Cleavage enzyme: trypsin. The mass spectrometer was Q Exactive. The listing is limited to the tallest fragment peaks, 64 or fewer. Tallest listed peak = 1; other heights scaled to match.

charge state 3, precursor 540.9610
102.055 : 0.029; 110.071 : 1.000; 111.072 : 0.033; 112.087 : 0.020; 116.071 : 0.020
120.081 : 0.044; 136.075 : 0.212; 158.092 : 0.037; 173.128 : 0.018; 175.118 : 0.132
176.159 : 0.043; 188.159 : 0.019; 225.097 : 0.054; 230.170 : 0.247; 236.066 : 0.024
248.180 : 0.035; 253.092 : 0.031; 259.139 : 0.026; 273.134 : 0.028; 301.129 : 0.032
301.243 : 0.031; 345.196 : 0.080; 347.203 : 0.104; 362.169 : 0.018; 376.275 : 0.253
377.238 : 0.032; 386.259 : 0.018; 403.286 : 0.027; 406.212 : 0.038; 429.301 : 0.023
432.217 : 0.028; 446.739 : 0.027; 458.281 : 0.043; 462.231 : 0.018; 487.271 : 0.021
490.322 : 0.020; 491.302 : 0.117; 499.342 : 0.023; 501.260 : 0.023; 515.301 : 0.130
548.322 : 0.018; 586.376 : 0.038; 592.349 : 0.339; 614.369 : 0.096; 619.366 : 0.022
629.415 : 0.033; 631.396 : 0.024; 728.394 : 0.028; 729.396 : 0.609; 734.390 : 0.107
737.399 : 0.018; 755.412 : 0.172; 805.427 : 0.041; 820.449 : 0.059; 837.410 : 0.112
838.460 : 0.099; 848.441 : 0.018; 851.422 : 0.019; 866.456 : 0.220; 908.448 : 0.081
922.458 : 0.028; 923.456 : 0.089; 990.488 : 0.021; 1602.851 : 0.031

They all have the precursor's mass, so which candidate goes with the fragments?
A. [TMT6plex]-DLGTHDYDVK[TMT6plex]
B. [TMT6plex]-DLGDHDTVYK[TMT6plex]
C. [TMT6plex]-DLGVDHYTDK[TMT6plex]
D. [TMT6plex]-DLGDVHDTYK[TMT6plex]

C
How many b and y ions match? 4 for A, 4 for B, 11 for C and 8 for D.

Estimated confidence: firm
Annotated peaks:
110.071  immonium H
729.396  b5
592.349  y3
376.275  y1
230.170  intact tag
866.456  b6
136.075  immonium Y
755.412  y4
515.301  b3
491.302  y2
838.460  a6
614.369  b4
345.196  b1
225.097  int. DH-28
458.281  b2
586.376  a4
301.129  int. HY
253.092  int. DH
273.134  int. HY-28
446.739  y5(2+)
737.399  y4-18
848.441  b6-18